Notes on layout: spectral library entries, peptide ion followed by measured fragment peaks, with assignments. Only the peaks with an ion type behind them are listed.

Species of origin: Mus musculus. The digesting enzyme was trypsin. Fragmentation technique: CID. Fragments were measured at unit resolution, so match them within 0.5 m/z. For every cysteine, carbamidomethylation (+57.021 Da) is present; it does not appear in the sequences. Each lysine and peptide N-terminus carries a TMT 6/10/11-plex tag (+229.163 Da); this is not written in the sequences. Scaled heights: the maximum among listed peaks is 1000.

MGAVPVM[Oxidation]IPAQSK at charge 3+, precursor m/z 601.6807
• 343.33 471 (b5++)
• 376.21 263 (y1)
• 380.40 1000 (y5++)
• 436.86 181 (y6++)
• 463.23 177 (y2)
• 464.17 60 (y2 iso1)
• 466.22 365 (b7++)
• 489.22 52 (b3)
• 510.35 52 (y7++)
• 522.91 885 (b8++)
• 571.08 165 (b9++)
• 588.20 165 (b4)
• 591.22 188 (y3)
• 595.64 334 (parent-H2O+++)
• 608.52 131 (y9++)
• 657.95 77 (y10++)
• 714.54 432 (b12++)
• 759.24 531 (y5)
• 760.24 265 (y5 iso1)
• 784.41 59 (b6)
• 931.29 134 (b7)
• 932.36 77 (b7 iso1)
• 1044.47 377 (b8)
• 1045.40 168 (b8 iso1)
Est. probability: 99%

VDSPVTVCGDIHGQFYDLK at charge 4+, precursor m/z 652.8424
• 376.21 1000 (y1)
• 377.22 278 (y1 iso1)
• 458.00 191 (y5++)
• 489.23 271 (y2 or y10+++)
• 604.29 514 (y3)
• 686.93 251 (b11++)
• 755.40 231 (b12++)
• 761.70 284 (y11++)
• 841.85 533 (y12++)
• 848.05 592 (b14++)
• 921.61 813 (b15++)
• 1060.84 659 (b17++)
Est. probability: 99%

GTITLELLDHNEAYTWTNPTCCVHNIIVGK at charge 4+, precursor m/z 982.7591
• 433.27 338 (y2)
• 505.46 110 (y7++)
• 532.30 305 (y3)
• 645.26 524 (y4)
• 646.28 233 (y4 iso1)
• 661.98 214 (b10++)
• 715.21 170 (b5)
• 719.05 378 (b11++)
• 758.33 247 (y5)
• 759.37 132 (y5 iso1)
• 819.22 1000 (b13++)
• 844.27 194 (b6)
• 845.41 108 (b6 iso1)
• 872.29 354 (y6)
• 873.36 161 (y6 iso1)
• 900.74 615 (b14++)
• 951.30 262 (b15++)
• 1009.41 225 (y7)
• 1014.95 472 (y15++)
• 1028.95 126 (y24+++)
• 1147.07 521 (y17++)
• 1152.02 748 (b18++)
• 1185.44 451 (b9)
• 1186.58 260 (b9 iso1)
• 1247.01 278 (y19++)
• 1303.77 242 (y20++)
Est. probability: 99%

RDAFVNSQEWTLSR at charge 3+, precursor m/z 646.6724
• 251.20 76 (b2++)
• 466.89 177 (b6++)
• 476.22 130 (y4)
• 510.42 101 (b7++)
• 572.22 90 (b3)
• 574.38 242 (b8++)
• 638.56 878 (b9++)
• 641.03 1000 (parent-H2O+++)
• 662.30 254 (y5)
• 663.39 112 (y5 iso1)
• 731.88 155 (b10++)
• 782.34 95 (b11++)
• 791.17 165 (y6)
• 792.33 75 (y6 iso1)
• 801.29 125 (b5-NH3)
• 839.10 86 (b12++)
• 882.50 83 (b13++)
• 919.28 67 (y7)
Est. probability: 99%

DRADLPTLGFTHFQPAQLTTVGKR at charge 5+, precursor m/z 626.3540
• 344.17 263 (b4++)
• 601.87 238 (y9++)
• 610.66 632 (b14+++)
• 650.64 1000 (y10++)
• 714.67 297 (y11++)
• 777.30 374 (b12++)
• 788.31 287 (y12++)
• 814.84 357 (y20+++)
Est. probability: 95%

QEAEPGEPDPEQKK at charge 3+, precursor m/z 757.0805
• 431.46 26 (y3++)
• 530.21 31 (a3)
• 544.53 1000 (y5++)
• 650.58 92 (y7++)
• 687.18 56 (b4)
• 688.25 28 (b4 iso1)
• 704.77 35 (b11++)
• 791.74 36 (y10++)
• 970.35 46 (b7)
• 971.33 20 (b7 iso1)
• 1182.43 169 (b9)
Est. probability: 99%